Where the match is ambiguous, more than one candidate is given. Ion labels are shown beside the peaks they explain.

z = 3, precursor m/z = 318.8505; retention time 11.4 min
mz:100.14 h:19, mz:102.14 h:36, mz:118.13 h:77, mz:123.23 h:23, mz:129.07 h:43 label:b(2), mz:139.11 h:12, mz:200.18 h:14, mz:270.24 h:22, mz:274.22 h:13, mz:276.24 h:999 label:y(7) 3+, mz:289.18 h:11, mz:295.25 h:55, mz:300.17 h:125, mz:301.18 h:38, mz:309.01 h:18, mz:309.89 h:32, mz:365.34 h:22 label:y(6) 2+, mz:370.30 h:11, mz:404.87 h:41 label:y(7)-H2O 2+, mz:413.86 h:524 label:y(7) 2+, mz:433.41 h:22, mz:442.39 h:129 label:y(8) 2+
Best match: AGPTKPEVR - almost certain
Elemental formula: C41H71N13O13
Matched intensity: 77%
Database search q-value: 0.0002
Species: Haloferax volcanii

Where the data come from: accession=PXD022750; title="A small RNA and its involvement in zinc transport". Taxonomy: Haloferax volcanii. Conditions of this sample: strain: H66; genotype: wild type; material: cells; extract: cytosolic fraction; medium: Hv-Ca medium with uracil; time: exponential phase (OD650 0.6-0.74). Digested with trypsin. The fragmentation method was CID, and the measurements were made on LTQ Orbitrap Velos. MS2 resolution: low (0.5 m/z tolerance).